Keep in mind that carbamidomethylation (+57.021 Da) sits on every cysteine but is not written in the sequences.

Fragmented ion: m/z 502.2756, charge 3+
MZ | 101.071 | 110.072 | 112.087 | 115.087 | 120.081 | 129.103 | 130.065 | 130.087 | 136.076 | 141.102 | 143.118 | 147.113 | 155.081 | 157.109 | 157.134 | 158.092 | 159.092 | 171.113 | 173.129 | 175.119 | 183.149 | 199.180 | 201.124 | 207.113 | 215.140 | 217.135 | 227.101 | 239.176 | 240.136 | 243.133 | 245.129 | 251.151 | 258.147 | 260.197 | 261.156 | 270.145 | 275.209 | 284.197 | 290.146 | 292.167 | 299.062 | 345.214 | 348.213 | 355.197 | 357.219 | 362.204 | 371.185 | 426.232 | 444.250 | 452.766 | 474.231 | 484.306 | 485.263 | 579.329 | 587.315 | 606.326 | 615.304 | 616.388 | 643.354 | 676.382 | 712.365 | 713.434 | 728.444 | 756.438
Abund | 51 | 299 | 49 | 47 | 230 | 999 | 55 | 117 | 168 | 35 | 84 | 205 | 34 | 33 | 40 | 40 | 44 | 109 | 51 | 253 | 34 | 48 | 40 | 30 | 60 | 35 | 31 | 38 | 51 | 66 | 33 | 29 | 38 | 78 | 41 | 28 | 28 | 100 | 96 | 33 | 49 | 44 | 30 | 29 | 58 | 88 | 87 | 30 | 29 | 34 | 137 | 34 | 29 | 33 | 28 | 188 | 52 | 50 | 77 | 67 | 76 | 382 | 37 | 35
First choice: LGVTSVVHPIPDDR, probability 0.90
PTMs: none
Theoretical neutral mass: 1503.8045 Da
Intensity explained: 20%
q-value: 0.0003
Protein match: HMG box domain-containing protein (NCU02695, Q7SH34)
Protein positions: 237-250
Taxon: Neurospora crassa
Observed mass: 1503.805 Da
Order not fixed by the main ion series: L1-G2, V3-H8, I10-D12
Annotation: 110.072 is immonium H | 175.119 is y1 | 171.113 is b2 | 290.146 is y2 | 143.118 is a2 | 712.365 is y6 | 615.304 is y5 | 112.087 is immonium R-NH3 | 158.092 is y1-NH3 | 157.109 is y1-H2O

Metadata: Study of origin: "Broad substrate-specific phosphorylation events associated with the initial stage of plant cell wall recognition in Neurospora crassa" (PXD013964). The sample originates from Neurospora crassa. Recorded for this sample: strain: FGSC 2489; genotype: wild type; medium: Vogel's salts, pre-grown on 2% sucrose; treatment: glucomannodextrins; dose: 2 mM; time: 2 minute; extract: IMAC phosphopeptide enrichment. Enzymatic digestion was performed using trypsin. The instrument in this experiment was Q Exactive.